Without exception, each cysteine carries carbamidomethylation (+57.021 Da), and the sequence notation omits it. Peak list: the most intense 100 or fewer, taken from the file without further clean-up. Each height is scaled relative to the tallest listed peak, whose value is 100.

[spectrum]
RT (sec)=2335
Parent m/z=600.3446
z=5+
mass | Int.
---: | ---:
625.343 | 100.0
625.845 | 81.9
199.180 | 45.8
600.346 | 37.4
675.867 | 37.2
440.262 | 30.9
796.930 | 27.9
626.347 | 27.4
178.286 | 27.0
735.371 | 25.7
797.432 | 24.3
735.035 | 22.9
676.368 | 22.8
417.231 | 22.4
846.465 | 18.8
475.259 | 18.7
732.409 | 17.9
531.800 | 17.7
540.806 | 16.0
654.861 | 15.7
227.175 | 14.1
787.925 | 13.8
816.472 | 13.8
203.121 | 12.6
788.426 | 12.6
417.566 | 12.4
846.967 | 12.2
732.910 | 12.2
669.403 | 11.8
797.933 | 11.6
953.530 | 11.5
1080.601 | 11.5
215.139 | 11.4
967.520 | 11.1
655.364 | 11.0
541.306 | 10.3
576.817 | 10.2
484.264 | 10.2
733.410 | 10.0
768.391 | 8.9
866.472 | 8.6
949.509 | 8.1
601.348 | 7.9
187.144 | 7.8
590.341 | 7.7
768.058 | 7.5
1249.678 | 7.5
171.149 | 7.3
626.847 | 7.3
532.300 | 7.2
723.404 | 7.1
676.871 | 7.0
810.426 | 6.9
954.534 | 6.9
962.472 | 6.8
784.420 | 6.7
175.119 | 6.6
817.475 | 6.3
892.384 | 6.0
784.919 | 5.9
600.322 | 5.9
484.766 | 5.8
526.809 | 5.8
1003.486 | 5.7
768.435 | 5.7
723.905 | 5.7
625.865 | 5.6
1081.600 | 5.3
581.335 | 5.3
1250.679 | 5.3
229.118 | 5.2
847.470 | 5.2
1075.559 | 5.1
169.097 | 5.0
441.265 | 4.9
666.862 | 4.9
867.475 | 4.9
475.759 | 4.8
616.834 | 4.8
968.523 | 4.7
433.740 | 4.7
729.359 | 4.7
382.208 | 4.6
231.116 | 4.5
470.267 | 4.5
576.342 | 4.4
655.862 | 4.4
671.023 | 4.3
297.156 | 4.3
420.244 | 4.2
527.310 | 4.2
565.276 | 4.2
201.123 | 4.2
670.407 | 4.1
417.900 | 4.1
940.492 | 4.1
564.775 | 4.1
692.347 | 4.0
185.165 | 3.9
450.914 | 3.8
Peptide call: ILPAVNKGDALTLVELTPAQHFTKPPAR - probable
Calculated mass: 2996.6811 Da
Mass error: +1.8 ppm
Explained intensity: 64%
From protein: DNA topoisomerase 1 (topA, P06612)
Protein's organism: Escherichia coli
Order not fixed by the main ion series: P3-L13, A19-Q20, T23-K24, P25-A27
Peaks accounted for:
169.097	internal-PA
175.119	y(1)
187.144	internal-LT-28
199.180	a(2)
201.123	internal-VE-28
215.139	internal-LT
227.175	b(2)
229.118	internal-VE
297.156	internal-PAQ
382.208	internal-PAVN
417.231	y(11)^3
417.566	y(11)^3 13C
417.900	y(11)^3 13C2
440.262	y(4)
441.265	y(4) 13C
450.914	y(12)^3
576.817	y(10)^2
600.346	precursor^5
616.834	y(11)-17^2
625.343	y(11)^2
625.845	y(11)^2 13C
626.347	y(11)^2 13C2
626.847	y(11)^2 13C3
666.862	y(12)-18^2
669.403	y(6)
670.407	y(6) 13C
675.867	y(12)^2
676.368	y(12)^2 13C
676.871	y(12)^2 13C2
723.404	y(13)-18^2
723.905	y(13)-18^2 13C
732.409	y(13)^2
732.910	y(13)^2 13C
733.410	y(13)^2 13C2
787.925	y(14)-18^2
788.426	y(14)-18^2 13C
796.930	y(14)^2
797.432	y(14)^2 13C
797.933	y(14)^2 13C2
816.472	y(7)
817.475	y(7) 13C
846.465	y(15)^2
846.967	y(15)^2 13C
847.470	y(15)^2 13C2
953.530	y(8)
954.534	y(8) 13C
1249.678	y(11)
1250.679	y(11) 13C

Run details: The biological material was derived from Escherichia coli. The sample: run type: fraction series; strain: K12; material: affinity pull-down eluate from cell lysate; genotype: SPA-tagged yacL; treatment: anti-FLAG pull-down, bait YacL; extract: sulfo-SDA crosslinked tryptic peptides, peptide size exclusion fraction; fraction: SEC fraction 07. The peptides come from proteins digested with trypsin. Run on Orbitrap Fusion Lumos.